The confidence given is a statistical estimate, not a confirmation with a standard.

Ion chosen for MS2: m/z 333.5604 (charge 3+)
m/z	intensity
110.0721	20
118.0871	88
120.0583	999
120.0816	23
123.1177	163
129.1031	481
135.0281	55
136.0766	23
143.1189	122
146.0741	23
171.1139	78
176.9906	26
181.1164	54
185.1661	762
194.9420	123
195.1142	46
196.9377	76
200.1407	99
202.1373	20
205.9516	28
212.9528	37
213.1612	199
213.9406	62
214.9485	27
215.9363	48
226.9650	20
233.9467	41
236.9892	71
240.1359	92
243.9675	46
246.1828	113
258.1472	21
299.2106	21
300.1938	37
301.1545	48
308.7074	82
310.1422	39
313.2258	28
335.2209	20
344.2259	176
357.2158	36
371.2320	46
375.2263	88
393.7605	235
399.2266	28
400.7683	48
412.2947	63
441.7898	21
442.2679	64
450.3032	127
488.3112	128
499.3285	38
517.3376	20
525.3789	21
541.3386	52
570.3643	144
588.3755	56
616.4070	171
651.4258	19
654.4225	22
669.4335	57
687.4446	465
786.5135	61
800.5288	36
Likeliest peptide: VLVAKIEKV (prob. 0.99)
Modifications: none
Formula: C47H87N11O12
Calculated monoisotopic mass: 997.6536 Da
Share of listed intensity explained: 54%
Bonds covered: 8 of 8
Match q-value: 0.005
Precursor neutral mass: 997.659 Da
Residues the ladder does not order: none
Identified fragments:
118.0871	y1
143.1189	int(VA-CO)
171.1139	int(VA)
185.1661	a2
200.1407	int(AK)
213.1612	b2
240.1359	int(EK-H2O)
246.1828	y2
258.1472	int(EK)
299.2106	int(VAK)
300.1938	y5-NH3++
308.7074	y5++
313.2258	int(AKI)
335.2209	y6-H2O++
344.2259	y6++
357.2158	y3-H2O
371.2320	int(KIE)
375.2263	y3
393.7605	y7++
412.2947	int(LVAK)
441.7898	y8-NH3++
442.2679	int(AKIE)
450.3032	y8++
488.3112	y4
499.3285	int(KIEK)
616.4070	y5
669.4335	y6-H2O
687.4446	y6
786.5135	y7

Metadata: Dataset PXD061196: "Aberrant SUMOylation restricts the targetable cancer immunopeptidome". Origin (species): Homo sapiens. The peptides were not produced by a protease digestion step. Precursors were fragmented using HCD; instrument: Q Exactive.